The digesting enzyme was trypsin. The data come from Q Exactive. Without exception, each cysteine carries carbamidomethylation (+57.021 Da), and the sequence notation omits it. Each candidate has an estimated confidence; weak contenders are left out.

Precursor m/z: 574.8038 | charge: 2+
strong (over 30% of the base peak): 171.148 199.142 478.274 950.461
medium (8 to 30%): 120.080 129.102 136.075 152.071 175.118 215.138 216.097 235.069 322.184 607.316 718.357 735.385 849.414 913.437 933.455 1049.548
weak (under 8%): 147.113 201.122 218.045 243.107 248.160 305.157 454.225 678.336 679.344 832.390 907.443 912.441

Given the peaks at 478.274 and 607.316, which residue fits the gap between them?
Delta = 129.042; match: glutamate (E) (residue mass 129.043).

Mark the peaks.
y1 +R (175.118), y2 +F (322.184), y4 +GV (478.274), y5 +E (607.316), y7 +NQ (849.414), y8 +T (950.461), b2 +VV (199.142), y2-17 (305.157), y7-17 (832.390), a2 (171.148), VT internal (201.122), TN internal (216.097), NQ internal (243.107), immonium F (120.080)

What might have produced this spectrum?
VVTNQEGVFR (secure)

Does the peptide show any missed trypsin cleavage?
None.